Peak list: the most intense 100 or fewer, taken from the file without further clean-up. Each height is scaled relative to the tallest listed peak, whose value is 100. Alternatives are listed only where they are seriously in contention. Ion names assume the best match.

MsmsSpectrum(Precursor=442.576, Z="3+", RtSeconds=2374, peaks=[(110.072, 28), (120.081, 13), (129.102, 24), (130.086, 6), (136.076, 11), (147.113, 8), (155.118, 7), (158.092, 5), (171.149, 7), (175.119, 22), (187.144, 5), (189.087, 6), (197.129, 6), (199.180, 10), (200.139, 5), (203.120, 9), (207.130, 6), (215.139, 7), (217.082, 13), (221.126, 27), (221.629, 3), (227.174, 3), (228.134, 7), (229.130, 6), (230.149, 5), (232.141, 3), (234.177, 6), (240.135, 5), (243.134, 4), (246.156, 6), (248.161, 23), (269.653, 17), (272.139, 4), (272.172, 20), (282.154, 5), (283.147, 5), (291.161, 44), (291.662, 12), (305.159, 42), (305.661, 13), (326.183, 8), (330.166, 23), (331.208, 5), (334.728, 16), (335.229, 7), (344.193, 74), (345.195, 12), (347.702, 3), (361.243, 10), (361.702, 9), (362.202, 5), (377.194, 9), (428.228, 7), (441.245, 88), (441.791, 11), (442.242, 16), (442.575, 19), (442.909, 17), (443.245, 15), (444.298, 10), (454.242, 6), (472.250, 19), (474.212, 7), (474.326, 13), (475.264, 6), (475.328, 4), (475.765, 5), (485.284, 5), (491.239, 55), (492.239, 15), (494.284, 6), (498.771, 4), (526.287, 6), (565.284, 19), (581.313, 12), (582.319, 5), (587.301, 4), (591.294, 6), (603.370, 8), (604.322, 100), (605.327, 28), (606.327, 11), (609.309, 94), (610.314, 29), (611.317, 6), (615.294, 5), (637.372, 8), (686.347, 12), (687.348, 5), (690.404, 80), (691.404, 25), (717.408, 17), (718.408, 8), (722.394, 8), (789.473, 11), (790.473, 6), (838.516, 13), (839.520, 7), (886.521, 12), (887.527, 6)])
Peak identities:
175.12 → y1 +R
246.16 → y2 +A
377.19 → y3 +M
491.24 → y4 +N
604.32 → y5 +L
717.41 → y6 +I
472.25 → b4
609.31 → b5 +H
305.16 → b5(2+)
722.39 → b6 +I
361.70 → b6(2+)
475.26 → b8(2+) +LN
158.09 → y1-NH3
229.13 → y2-NH3
474.21 → y4-NH3
587.30 → y5-NH3
454.24 → b4-H2O
591.29 → b5-H2O
581.31 → a5
442.58 → precursor(3+)
494.28 → internal RVTH
110.07 → imm H
305.66 → b5(2+) iso1
362.20 → b6(2+) iso1
442.91 → precursor(3+) iso1
443.25 → precursor(3+) iso2
475.77 → b8(2+) iso1
492.24 → y4 iso1
582.32 → a5 iso1
605.33 → y5 iso1
606.33 → y5 iso2
610.31 → b5 iso1
611.32 → b5 iso2
718.41 → y6 iso1
Possible identities:
- N(deam)RVTHILNMAR (confidence 0.99)
Modified residues: deamidation on N1
Chemical formula: C55H96N20O16S
Share of listed intensity explained: 42%
Source protein: Protein phosphatase Slingshot homolog 3 (SSH3, Q8TE77)
Organism: Homo sapiens
Neutral mass: 1324.706 Da
Order not fixed by the main ion series: N1-T4

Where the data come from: Organism(s): Homo sapiens. Digestion enzyme: trypsin. Fragmentation type: HCD.